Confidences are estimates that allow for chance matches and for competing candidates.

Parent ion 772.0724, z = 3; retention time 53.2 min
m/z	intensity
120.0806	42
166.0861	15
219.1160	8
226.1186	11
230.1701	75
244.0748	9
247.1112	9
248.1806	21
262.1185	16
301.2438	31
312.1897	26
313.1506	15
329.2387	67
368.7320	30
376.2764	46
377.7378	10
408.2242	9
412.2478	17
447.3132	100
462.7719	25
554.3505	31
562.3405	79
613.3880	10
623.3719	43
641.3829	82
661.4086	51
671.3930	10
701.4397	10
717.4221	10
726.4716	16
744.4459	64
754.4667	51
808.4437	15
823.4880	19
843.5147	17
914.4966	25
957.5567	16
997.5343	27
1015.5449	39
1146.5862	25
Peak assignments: {"376.2764": "y1", "447.3132": "y2", "562.3405": "y3", "661.4086": "y4", "808.4437": "y5", "329.2387": "b1", "554.3505": "b3", "641.3829": "b4", "754.4667": "b5", "914.4966": "b6", "1015.5449": "b7", "1146.5862": "b8", "744.4459": "y5-CH4SO", "843.5147": "y6-CH4SO", "957.5567": "y7-CH4SO", "623.3719": "b4-H2O", "997.5343": "b7-H2O", "301.2438": "a1", "613.3880": "a4", "726.4716": "a5", "219.1160": "int VM(ox)-CO", "226.1186": "int PQ", "247.1112": "int VM(ox)", "262.1185": "int FN", "313.1506": "int PQS", "120.0806": "immonium F", "230.1701": "whole tag"}
Proposed sequence: (tmt)-VPQSIC(cam)TMFNVM(ox)VDAK(tmt) (99%)
Modifications: a TMT 6/10/11-plex tag on the N-terminus, carbamidomethylation on C6, oxidation on M12 and a TMT 6/10/11-plex tag on K16 | Chemical formula: C95[13C]8H170N22[15N]2O29S3 | Theoretical neutral mass: 2313.1937 Da | Explained intensity: 83% | Source protein: Calcium-dependent secretion activator 1 (Cadps, Q62717) | Species: Rattus norvegicus

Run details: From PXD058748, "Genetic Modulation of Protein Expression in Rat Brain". The sample was obtained from Rattus norvegicus. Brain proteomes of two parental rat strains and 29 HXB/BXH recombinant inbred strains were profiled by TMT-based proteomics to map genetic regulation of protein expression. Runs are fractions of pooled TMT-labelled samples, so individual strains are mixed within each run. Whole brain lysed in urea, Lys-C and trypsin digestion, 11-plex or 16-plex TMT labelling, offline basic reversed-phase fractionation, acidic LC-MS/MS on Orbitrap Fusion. Conditions of this sample: material: whole brain. Digestion of the proteins employed trypsin. The measurements used Orbitrap Fusion as the mass spectrometer and HCD for fragmentation.